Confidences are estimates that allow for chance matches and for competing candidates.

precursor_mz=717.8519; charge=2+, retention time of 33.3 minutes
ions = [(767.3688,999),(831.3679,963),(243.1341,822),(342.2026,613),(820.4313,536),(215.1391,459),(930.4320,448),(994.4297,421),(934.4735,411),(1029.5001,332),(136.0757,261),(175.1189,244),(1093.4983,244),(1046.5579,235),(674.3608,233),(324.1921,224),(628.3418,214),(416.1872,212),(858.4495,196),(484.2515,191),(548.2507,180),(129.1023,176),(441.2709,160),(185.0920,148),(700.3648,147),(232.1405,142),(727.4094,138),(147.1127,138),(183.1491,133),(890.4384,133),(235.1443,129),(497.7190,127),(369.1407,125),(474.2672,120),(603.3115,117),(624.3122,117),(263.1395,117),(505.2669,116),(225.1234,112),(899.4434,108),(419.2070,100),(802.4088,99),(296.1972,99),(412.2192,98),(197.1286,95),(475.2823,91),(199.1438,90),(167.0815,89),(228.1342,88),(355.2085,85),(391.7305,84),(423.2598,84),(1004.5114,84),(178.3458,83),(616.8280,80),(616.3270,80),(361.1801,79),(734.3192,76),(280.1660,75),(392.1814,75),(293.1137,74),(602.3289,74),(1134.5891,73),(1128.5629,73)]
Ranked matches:
1) ELVVYPADEPM[Oxidation]R [99%]
Precursor error: +2.2 ppm | Intensity explained: 60% | Cleavages seen: 8 of 11 | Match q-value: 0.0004 | Observed mass: 1433.689 Da | Order taken from the database: E1-L2, A7-D8, P10-M11
Peak labels: 767.3688 = y(7)-CH4SO | 831.3679 = y(7) | 243.1341 = b(2) | 342.2026 = b(3) | 215.1391 = a(2) | 930.4320 = y(8)-CH4SO | 994.4297 = y(8) | 1029.5001 = y(9)-CH4SO | 136.0757 = Imm-Y | 175.1189 = y(1) | 1093.4983 = y(9) | 324.1921 = b(3)-H2O | 416.1872 = y(7)²⁺ | 484.2515 = y(4)-CH4SO | 548.2507 = y(4) | 441.2709 = b(4) | 235.1443 = int(VY-CO) | 497.7190 = y(8)²⁺ | 263.1395 = int(VY) | 225.1234 = b(2)-H2O | 419.2070 = y(3) | 199.1438 = int(VV) | 355.2085 = y(3)-CH4SO | 423.2598 = b(4)-H2O | 734.3192 = y(6) | 1128.5629 = y(10)-CH4SO

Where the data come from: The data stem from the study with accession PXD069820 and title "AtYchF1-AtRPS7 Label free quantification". The sample was prepared from Arabidopsis thaliana. Proteins were cut into peptides with trypsin. Precursors were fragmented using HCD; instrument: Orbitrap Fusion Lumos.